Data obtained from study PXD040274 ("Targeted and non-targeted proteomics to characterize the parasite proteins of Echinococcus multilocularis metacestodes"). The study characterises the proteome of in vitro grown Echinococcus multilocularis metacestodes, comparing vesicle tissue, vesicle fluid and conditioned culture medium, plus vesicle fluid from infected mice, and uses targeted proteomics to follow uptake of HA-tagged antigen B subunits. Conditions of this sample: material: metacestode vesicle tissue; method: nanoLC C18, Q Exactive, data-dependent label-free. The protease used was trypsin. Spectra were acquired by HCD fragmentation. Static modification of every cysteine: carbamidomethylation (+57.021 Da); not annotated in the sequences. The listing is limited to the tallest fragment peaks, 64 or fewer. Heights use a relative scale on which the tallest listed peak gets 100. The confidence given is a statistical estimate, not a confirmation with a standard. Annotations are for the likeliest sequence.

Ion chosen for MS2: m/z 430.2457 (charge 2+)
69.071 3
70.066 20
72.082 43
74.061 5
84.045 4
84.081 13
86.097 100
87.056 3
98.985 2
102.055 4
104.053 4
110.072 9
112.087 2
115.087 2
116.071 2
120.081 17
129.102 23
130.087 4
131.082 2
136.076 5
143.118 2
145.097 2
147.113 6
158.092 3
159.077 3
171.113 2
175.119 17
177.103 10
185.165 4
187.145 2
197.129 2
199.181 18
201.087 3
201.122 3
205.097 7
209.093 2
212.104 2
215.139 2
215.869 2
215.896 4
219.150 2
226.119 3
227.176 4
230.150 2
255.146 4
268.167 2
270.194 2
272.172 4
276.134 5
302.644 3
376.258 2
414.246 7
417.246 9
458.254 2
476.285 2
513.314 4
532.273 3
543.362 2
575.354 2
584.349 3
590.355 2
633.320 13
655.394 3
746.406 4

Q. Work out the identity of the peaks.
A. 70.066 P immonium, 72.082 V immonium, 112.087 R-17 immonium, 120.081 F immonium, 158.092 y(1)-17, 175.119 y(1), 177.103 a(2), 205.097 b(2), 255.146 y(2)-17, 272.172 y(2), 276.134 b(3), 414.246 y(4), 513.314 y(5), 584.349 y(6), 655.394 y(7)

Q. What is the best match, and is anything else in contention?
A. GFAAVAAPR, probability 85% or ILTDIER, probability 5%
The evidence is split between these peptides.

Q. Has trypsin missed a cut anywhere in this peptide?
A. Zero.

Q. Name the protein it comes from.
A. 39S ribosomal protein L45 mitochondrial (EmuJ_000876400, A0A068YCX7), residues 67 to 75.